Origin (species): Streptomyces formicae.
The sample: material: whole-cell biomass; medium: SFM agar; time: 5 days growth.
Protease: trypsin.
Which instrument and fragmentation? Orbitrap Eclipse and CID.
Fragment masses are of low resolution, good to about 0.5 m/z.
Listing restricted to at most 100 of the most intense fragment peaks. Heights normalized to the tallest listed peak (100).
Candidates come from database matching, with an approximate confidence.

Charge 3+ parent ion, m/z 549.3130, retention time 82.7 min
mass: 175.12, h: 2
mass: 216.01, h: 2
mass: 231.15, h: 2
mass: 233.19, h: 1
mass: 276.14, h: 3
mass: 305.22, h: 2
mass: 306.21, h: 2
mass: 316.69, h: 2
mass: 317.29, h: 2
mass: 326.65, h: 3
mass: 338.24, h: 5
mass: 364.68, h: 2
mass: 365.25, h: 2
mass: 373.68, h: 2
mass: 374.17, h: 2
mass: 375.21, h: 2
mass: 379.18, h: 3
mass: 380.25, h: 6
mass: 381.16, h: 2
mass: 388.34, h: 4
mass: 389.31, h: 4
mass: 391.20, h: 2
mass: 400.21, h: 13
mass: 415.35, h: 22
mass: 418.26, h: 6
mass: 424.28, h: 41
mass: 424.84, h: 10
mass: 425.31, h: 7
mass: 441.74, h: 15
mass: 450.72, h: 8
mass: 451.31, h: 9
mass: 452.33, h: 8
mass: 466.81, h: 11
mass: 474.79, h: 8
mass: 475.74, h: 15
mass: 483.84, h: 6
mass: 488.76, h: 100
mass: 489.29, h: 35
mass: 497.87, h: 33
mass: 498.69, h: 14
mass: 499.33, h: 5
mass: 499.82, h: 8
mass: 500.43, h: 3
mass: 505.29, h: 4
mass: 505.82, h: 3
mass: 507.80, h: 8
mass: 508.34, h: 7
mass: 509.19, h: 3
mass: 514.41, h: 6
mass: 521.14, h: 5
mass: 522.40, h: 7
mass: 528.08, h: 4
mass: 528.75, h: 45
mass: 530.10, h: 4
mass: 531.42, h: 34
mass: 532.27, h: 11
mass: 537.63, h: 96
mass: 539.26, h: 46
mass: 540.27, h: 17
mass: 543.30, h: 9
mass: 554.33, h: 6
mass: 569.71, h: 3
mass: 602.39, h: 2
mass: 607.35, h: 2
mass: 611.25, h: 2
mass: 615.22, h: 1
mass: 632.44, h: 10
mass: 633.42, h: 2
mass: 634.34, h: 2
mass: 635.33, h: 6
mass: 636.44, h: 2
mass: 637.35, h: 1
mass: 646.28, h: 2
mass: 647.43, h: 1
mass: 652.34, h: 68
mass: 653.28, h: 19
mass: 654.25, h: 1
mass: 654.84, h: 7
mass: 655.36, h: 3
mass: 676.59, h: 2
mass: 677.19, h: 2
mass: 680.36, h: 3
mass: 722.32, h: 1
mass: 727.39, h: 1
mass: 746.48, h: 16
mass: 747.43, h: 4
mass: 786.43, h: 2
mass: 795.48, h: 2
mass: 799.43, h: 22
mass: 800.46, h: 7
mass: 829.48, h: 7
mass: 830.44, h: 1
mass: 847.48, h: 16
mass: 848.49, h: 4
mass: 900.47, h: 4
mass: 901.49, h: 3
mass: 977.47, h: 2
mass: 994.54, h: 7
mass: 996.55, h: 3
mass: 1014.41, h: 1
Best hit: (tmtpro)-ILTNTFINSYR
Posterior probability: 99%
Elemental formula: C69[13C]7H121N17[15N]2O21 | Theoretical neutral mass: 1644.9160 Da | Intensity explained: 59% | Cleavages seen: 8 of 10 | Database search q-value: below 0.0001
Explained peaks: b6-H2O²⁺ (488.76); y5 (652.34); y4 (539.26); b5²⁺ (424.28); b2 (531.42); b6²⁺ (497.87); y6 (799.43); b5-H2O²⁺ (415.35); y5+i (653.28); y4+i (540.27); b4 (746.48); b5 (847.48); y7-H2O²⁺ (441.74); y6²⁺ (400.21); b2+i (532.27); b3 (632.44); parent-H2O³⁺ (543.30); y8²⁺ (507.80); y7²⁺ (450.72); b6 (994.54); b5-H2O (829.48); y6+i (800.46); b9²⁺ (654.84); b1 (418.26); b7²⁺ (554.33); y5-NH3 (635.33); y2 (338.24); b4+i (747.43); b5+i (848.49); y7 (900.47); y5²⁺ (326.65); y7+i (901.49); b3+i (633.42); y5-NH3+i (636.44); b5-H2O+i (830.44)